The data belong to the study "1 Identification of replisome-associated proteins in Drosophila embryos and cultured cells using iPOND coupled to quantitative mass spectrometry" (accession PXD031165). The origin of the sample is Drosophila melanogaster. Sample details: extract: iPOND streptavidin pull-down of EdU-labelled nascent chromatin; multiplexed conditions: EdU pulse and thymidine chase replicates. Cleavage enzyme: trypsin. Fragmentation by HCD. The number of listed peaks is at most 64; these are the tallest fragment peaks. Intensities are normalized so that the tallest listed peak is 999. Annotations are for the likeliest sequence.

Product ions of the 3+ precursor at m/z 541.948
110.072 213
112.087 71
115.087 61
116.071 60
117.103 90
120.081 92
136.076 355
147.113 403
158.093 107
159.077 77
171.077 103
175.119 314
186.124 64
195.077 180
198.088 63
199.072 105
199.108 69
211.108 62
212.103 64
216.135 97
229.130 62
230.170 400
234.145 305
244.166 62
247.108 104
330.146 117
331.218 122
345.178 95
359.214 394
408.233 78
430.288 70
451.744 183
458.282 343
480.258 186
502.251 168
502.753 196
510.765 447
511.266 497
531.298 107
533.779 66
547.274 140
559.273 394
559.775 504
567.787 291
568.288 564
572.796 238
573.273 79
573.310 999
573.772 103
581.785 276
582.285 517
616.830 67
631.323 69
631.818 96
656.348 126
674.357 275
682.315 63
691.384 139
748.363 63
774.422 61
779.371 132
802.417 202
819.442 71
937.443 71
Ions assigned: y1 +R at 175.119 | y4 +YAA at 480.258 | y6 +SD at 682.315 | y7 +P at 779.371 | y9 +SA at 937.443 | y10++ +R at 547.274 | b3 +[TMT6plex]-VSD at 531.298 | b9++ at 572.796 | y1-NH3 at 158.093 | y2-NH3 at 229.130 | R-NH3 immonium at 112.087 | Y immonium at 136.076 | whole tag at 230.170
Peptide matches:
* [TMT6plex]-VSDRSAPSDYAAR (99%)
Modifications: a TMT 6/10/11-plex tag on the N-terminus
Calculated mass: 1622.8215 Da
Source protein: GM23292p (ND-B17, Q9V3W2)
Protein positions: 146-158
Species: Drosophila melanogaster
Observed mass: 1622.822 Da
Order not fixed by the main ion series: V1-D3, S5-A6, S8-D9, Y10-A12